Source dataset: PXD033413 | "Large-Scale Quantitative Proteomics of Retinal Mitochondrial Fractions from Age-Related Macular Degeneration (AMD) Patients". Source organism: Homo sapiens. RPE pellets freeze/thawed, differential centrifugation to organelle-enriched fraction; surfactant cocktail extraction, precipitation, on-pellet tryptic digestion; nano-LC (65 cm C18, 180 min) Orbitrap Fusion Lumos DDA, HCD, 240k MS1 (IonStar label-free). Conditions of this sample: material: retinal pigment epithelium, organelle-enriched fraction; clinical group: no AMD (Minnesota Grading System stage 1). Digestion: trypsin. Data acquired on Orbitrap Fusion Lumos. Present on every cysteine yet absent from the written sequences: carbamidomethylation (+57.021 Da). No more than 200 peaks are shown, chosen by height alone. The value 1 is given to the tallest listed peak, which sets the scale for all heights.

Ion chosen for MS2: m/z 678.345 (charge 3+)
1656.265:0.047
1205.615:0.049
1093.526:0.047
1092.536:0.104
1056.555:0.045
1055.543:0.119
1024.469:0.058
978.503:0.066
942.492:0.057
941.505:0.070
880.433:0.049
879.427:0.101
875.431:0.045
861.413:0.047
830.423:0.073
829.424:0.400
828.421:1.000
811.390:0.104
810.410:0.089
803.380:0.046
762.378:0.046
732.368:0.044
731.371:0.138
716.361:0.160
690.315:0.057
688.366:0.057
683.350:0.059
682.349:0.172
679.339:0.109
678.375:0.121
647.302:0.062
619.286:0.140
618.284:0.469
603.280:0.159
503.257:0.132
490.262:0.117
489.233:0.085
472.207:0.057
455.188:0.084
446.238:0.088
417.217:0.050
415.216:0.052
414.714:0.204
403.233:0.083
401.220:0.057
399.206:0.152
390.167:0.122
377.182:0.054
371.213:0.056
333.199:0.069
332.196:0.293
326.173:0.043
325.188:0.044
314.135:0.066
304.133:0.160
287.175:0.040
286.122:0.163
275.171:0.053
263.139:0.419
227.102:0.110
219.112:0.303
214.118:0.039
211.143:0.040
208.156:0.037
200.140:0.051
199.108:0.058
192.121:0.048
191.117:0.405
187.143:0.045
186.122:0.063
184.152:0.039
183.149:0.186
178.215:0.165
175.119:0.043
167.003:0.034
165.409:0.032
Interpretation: AFLASPEYVNLPIN(deam)GNGKQ, 98%
Modifications: deamidation on N14; Calculated monoisotopic mass: 2032.0266 Da; Intensity explained: 75%; Protein's organism: Homo sapiens; Observed mass: 2032.013 Da; Residues the ladder does not order: A1-F2, P6-E7, N16-G17, K18-Q19
Peak labels:
- y2, 275.171
- y4, 446.238
- y5, 503.257
- y6, 618.284
- y7, 731.371
- y8, 828.421
- y8(2+), 414.714
- y9, 941.505
- y10, 1055.543
- b2, 219.112
- b3, 332.196
- b4, 403.233
- b5, 490.262
- b7, 716.361
- b8, 879.427
- b9, 978.503
- b10, 1092.536
- b11, 1205.615
- y8-NH3, 811.390
- b8-H2O, 861.413
- a2, 191.117
- a7, 688.366
- int(LP-CO), 183.149
- int(GK), 186.122
- int(PE-CO), 199.108
- int(LP), 211.143
- int(VN), 214.118
- int(PE), 227.102
- int(YV), 263.139
- int(SPE), 314.135
- int(NLP), 325.188
- int(PIN(deam)), 326.173
- int(YVN), 377.182
- int(PEY), 390.167
- int(PEYV), 489.233
- int(PEYVN), 603.280
- int(LP-CO) isotope, 184.152
- a2 isotope, 192.121
- b3 isotope, 333.199
- y8(2+) isotope, 415.216
- y6 isotope, 619.286
- y7 isotope, 732.368
- y8 isotope, 829.424
- y8 2nd isotope, 830.423
- b8 isotope, 880.433
- y10 isotope, 1056.555